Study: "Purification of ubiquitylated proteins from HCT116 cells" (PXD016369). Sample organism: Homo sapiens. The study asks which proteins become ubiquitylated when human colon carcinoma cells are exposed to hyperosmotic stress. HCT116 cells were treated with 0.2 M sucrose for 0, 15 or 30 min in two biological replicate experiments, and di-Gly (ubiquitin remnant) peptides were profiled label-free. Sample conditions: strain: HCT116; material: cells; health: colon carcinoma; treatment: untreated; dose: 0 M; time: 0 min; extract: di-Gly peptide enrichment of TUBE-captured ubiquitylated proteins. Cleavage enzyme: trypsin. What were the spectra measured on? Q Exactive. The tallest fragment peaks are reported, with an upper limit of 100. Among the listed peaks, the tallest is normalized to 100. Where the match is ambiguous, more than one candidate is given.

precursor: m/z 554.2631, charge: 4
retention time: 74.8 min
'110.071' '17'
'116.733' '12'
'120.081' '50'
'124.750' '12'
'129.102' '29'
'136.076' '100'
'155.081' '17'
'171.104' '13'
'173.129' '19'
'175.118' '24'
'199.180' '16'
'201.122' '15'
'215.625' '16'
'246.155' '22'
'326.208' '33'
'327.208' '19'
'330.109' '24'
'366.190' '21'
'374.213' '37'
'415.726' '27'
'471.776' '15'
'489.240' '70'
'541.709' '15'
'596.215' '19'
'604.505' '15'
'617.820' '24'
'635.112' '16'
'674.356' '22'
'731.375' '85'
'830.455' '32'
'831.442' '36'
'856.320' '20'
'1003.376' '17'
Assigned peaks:
  175.12 y1
  246.16 y2
  374.21 y3
  489.24 y4
  731.38 y5
  366.19 y5^2
  415.73 y6^2
  330.11 b3-H2O
  596.22 b5-H2O
  856.32 b7-H2O
  173.13 internal TV-CO
  201.12 internal TV
  110.07 H immonium
  120.08 F immonium
  136.08 Y immonium
First choice: EAM[+15.9949]EHPYFYTVVK[+114.0429]DQAR
Est. probability: 90%
PTMs: oxidation on M3 and a diglycine remnant of ubiquitin on K13; Molecular formula: C98H144N26O31S; Precursor error: +1.0 ppm; Order taken from the database: E1-V11